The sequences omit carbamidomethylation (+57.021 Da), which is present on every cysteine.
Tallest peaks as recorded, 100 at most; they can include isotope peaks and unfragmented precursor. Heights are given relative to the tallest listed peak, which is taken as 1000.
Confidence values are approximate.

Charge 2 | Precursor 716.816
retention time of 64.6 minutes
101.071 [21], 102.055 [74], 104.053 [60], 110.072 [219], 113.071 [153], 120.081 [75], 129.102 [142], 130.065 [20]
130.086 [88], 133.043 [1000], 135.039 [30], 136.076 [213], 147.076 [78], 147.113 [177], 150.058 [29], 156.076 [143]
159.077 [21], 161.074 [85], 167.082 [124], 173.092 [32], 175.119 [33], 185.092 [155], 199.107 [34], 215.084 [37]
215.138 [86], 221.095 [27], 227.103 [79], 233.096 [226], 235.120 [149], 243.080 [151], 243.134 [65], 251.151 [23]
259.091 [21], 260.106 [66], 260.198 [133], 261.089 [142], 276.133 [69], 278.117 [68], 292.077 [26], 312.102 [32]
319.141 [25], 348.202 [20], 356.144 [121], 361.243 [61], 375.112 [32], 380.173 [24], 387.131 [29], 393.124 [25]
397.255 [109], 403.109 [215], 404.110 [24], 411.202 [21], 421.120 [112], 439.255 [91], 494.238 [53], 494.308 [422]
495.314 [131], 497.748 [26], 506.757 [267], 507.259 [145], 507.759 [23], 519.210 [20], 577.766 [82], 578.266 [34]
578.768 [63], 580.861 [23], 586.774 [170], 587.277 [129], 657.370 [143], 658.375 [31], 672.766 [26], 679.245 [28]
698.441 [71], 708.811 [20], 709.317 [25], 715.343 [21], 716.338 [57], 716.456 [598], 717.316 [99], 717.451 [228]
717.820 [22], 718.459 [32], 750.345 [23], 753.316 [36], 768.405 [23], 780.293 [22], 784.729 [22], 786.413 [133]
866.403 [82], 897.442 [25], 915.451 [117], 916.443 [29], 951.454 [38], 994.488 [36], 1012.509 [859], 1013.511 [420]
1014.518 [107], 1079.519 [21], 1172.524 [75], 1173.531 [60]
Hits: {"EMCPEEYPHLK": "near certain, 99%"}
Mods: only the fixed ones
Chemical formula: C62H93N15O20S2
Monoisotopic mass: 1431.6163 Da
Share of listed intensity explained: 67%
Cleavages seen: 9 of 10
From protein: Nck-associated protein 1-like (NCKAP1L, P55160)
Species: Homo sapiens
Measured neutral mass: 1431.617 Da
Marked peaks:
- a1, 102.055
- imm. M, 104.053
- imm. H, 110.072
- y1-H2O, 129.102
- y1-NH3, 130.086
- imm. C(cam), 133.043
- imm. Y, 136.076
- y1, 147.113
- int. PE-CO, 199.107
- int. PE, 227.103
- a2, 233.096
- int. PH, 235.120
- b2-H2O, 243.080
- int. HL, 251.151
- int. EE, 259.091
- y2, 260.198
- b2, 261.089
- int. MC, 292.077
- int. PHL, 348.202
- int. PEE, 356.144
- int. CPE, 387.131
- a3, 393.124
- y3, 397.255
- b3-H2O, 403.109
- b3-H2O iso1, 404.110
- b3, 421.120
- y4, 494.308
- y4 iso1, 495.314
- y8-H2O²⁺, 497.748
- y8²⁺, 506.757
- y8²⁺ iso1, 507.259
- y8²⁺ iso2, 507.759
- int. PEEY, 519.210
- y9-H2O²⁺, 577.766
- y9-H2O²⁺ iso1, 578.266
- y9²⁺, 586.774
- y9²⁺ iso1, 587.277
- y5, 657.370
- y5 iso1, 658.375
- int. PEEYPH, 753.316
- y6-H2O, 768.405
- y6, 786.413
- y7-H2O, 897.442
- y7, 915.451
- y8, 1012.509
- y8 iso1, 1013.511
- y8 iso2, 1014.518

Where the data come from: The analysed material came from Homo sapiens. Experimental condition: material: peripheral blood mononuclear cell nuclear extract; treatment: none (nuclear proteome); extract: nuclear extract, FASP digest; method: label-free, SAX fractionation; fraction: SAX pH 6. Note that fragmentation was by HCD.